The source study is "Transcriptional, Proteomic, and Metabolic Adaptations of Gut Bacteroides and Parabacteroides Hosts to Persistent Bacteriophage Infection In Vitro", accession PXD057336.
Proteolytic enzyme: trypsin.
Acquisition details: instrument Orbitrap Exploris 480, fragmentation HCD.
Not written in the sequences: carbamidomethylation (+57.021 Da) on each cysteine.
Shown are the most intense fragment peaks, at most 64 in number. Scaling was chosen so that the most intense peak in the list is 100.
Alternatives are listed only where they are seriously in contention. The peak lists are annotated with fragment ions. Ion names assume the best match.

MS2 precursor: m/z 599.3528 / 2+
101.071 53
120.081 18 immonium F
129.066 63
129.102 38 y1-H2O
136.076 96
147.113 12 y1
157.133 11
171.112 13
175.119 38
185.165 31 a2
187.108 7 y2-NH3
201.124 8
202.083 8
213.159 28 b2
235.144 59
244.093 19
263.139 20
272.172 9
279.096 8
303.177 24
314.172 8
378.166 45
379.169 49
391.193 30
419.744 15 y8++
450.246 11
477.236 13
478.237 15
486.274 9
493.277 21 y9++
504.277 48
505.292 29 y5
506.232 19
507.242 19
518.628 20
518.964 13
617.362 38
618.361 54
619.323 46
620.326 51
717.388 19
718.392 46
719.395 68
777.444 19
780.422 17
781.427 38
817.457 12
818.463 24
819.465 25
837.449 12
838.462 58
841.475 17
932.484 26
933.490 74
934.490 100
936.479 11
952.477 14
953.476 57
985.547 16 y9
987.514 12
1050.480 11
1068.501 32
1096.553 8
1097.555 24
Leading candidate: VIFPVHTLSGK (fairly high)
Chemical formula: C57H92N14O14
Theoretical neutral mass: 1196.6917 Da
Mass error: -0.6 ppm
Intensity explained: 12%
Precursor neutral mass: 1196.691 Da
Residues the ladder does not order: V1-I2, P4-H6, T7-G10